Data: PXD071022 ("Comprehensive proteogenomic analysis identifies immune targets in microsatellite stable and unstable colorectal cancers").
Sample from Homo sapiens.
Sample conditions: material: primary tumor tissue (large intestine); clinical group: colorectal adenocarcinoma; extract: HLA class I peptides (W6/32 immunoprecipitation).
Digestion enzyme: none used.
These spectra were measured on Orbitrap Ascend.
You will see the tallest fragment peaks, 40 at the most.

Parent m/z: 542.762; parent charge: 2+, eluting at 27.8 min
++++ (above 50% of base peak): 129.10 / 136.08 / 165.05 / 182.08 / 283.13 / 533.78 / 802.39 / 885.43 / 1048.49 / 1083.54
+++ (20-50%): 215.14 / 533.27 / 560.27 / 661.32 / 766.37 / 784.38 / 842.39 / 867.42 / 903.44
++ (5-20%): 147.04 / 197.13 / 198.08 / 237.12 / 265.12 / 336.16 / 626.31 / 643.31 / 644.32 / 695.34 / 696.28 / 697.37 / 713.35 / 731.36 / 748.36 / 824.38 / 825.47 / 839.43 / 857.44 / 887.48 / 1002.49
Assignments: {"182.08": "y1+", "283.13": "y2+", "842.39": "y8+", "644.32": "b6+", "731.36": "b7+", "802.39": "b8+", "903.44": "b9+", "265.12": "y2-H2O+", "336.16": "y3-H2O+", "696.28": "y7-H2O+", "824.38": "y8-H2O+", "626.31": "b6-H2O+", "713.35": "b7-H2O+", "784.38": "b8-H2O+", "885.43": "b9-H2O+", "215.14": "a2+", "136.08": "Imm-Y"}
Rank 1: EIKGSESATY
Conf.: 0.99
Modified residues: none
Explained intensity: 46%
Protein: La-related protein 1 (LARP1, Q6PKG0)
Organism: Homo sapiens
Measured neutral mass: 1083.509 Da
Order taken from the database: E1-I2, K3-E6